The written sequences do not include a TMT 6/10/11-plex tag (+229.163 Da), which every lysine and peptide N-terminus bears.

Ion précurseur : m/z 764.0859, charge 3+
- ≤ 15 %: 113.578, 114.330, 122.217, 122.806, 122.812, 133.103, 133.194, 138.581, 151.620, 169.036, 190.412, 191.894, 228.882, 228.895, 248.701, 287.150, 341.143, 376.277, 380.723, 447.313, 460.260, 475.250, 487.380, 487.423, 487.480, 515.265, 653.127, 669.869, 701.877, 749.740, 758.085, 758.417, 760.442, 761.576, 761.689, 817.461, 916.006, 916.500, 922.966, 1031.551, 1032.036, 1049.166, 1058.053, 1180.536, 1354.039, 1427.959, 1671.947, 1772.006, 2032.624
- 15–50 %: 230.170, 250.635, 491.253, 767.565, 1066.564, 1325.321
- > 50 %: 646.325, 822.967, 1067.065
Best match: TEADFRPLVGSAGPSEAK
Match confidence: probable
Modified residues: only the fixed ones
Elemental formula: C95[13C]8H166N24[15N]2O32
Calculated mass: 2289.2371 Da
Precursor error: -0.5 ppm
Explained intensity: 42%
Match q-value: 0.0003
Measured neutral mass: 2289.236 Da
Order taken from the database: T1-E2, A3-D4, F5-R6, P7-S11, P14-E16
Matched peaks: 230.170: tag ion; 376.277: y1; 380.723: y5++; 447.313: y2; 460.260: b2; 475.250: b6++; 515.265: b7-NH3++; 646.325: b4; 701.877: b11++; 758.085: parent-H2O+++; 758.417: parent-NH3+++; 760.442: y5; 817.461: y6; 822.967: y14++; 916.006: y16++; 916.500: y16++ iso1

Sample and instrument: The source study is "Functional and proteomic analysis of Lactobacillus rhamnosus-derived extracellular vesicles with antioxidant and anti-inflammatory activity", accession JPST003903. Sample from Lacticaseibacillus rhamnosus. Recorded for this sample: strain: BS-Pro-8 (KCTC 15876BP); material: bacterial vesicles (extracellular vesicles and cell-derived vesicles, pooled); method: TMT 6-plex, nano-LC C18, Orbitrap Exploris 480; tmt channels: extracellular vesicles and cell-derived vesicles. The proteins had been digested by trypsin. Peptide fragmentation: HCD.